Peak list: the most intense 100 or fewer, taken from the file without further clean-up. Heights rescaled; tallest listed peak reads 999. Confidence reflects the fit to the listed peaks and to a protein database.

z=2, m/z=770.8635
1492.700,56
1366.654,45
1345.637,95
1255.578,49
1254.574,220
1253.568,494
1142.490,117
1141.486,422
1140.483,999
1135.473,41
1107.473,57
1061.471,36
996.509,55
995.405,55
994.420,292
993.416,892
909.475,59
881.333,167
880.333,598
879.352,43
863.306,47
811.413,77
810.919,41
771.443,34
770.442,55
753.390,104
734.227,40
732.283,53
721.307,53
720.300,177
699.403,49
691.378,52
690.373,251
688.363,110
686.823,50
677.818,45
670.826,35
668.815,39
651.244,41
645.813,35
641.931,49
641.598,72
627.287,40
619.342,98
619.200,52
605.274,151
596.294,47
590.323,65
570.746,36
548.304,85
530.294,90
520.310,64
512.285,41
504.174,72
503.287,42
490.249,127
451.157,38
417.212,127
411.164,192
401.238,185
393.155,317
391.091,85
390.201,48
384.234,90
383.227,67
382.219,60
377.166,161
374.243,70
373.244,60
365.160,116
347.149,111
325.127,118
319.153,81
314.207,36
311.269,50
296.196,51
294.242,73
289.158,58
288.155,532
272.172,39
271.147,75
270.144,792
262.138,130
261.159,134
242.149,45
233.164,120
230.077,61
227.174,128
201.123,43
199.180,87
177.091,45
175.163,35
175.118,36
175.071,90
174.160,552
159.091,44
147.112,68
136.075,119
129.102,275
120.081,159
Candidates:
  SSILFLC[Carbamidomethyl]DDLDDK, probability 0.99
Modifications: carbamidomethylation on C7
Molecular formula: C66H105N15O25S
Theoretical neutral mass: 1539.7127 Da
Intensity explained: 66%
Bond coverage: 11 of 12
Protein's organism: Candida albicans
Precursor neutral mass: 1539.712 Da
Labelled peaks:
* 147.11 = y1
* 262.14 = y2
* 377.17 = y3
* 490.25 = y4
* 605.27 = y5
* 720.30 = y6
* 880.33 = y7
* 993.42 = y8
* 1140.48 = y9
* 570.75 = y9 2+
* 1253.57 = y10
* 627.29 = y10 2+
* 1366.65 = y11
* 175.07 = b2
* 288.16 = b3
* 401.24 = b4
* 548.30 = b5
* 129.10 = y1-H2O
* 863.31 = y7-NH3
* 270.14 = b3-H2O
* 383.23 = b4-H2O
* 530.29 = b5-H2O
* 373.24 = a4
* 520.31 = a5
* 199.18 = int. IL-CO
* 201.12 = int. SI
* 227.17 = int. IL
* 233.16 = int. LF-CO
* 261.16 = int. LF
* 296.20 = int. SIL-H2O
* 314.21 = int. SIL
* 374.24 = int. ILF
* 391.09 = int. C[Carbamidomethyl]DD
* 504.17 = int. LC[Carbamidomethyl]DD
* 120.08 = Imm-F
* 271.15 = b3-H2O isotope
* 289.16 = b3 isotope
* 721.31 = y6 isotope
* 881.33 = y7 isotope
* 994.42 = y8 isotope
* 1141.49 = y9 isotope
* 1142.49 = y9 2nd isotope
* 1254.57 = y10 isotope
* 1255.58 = y10 2nd isotope

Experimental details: The specimen is from Candida albicans. Proteomic identification of proteins carried by extracellular vesicles isolated from 48-h biofilms of Candida albicans, used to study the vesicles' roles in caspofungin tolerance, biofilm detachment and proteolytic activity. The deposited run covers vesicles from strain SC5314. Experimental condition: strain: SC5314; material: biofilm-derived extracellular vesicles; medium: RPMI 1640 with HEPES; time: 48 h biofilm growth. Enzyme used for proteolysis: trypsin. Measurements were performed with Q Exactive HF as the instrument.